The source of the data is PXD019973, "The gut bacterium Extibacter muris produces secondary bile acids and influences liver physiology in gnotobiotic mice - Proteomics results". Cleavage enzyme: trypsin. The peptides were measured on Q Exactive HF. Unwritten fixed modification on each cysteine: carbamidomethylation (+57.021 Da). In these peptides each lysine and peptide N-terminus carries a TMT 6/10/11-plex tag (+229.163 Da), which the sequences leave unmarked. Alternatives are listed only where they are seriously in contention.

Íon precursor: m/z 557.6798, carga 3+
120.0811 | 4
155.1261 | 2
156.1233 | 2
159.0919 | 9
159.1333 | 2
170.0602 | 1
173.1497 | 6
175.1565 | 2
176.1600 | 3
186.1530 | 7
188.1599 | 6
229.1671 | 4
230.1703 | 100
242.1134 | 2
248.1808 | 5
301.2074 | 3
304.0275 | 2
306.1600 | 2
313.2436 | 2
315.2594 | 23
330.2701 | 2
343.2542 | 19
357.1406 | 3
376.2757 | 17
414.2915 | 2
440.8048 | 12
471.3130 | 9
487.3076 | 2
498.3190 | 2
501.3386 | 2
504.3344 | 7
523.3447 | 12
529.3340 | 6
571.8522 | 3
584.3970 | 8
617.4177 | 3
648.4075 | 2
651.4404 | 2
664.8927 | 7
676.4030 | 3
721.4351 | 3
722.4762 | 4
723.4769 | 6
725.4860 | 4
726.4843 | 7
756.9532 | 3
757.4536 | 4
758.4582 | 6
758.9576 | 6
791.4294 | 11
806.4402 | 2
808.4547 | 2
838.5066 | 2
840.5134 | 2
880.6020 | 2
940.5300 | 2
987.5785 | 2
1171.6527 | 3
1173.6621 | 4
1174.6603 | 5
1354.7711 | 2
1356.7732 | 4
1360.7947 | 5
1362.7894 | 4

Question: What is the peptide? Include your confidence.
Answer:
  IWFDKFK (confident)

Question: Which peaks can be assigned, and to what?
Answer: 230.17 whole tag, 315.26 a(1), 343.25 b(1), 376.28 y(1), 440.80 y(3)(2+), 523.34 y(2), 791.43 b(4), 159.09 Imm-W, 664.89 y(6)(2+), 529.33 b(2), 120.08 Imm-F, 571.85 y(5)(2+), 676.40 b(3), 501.34 a(2), 498.32 y(4)(2+), 880.60 y(3), 648.41 a(3), 806.44 int WFDK

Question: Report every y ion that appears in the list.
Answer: y1, y2, y3, y4, y5 and y6.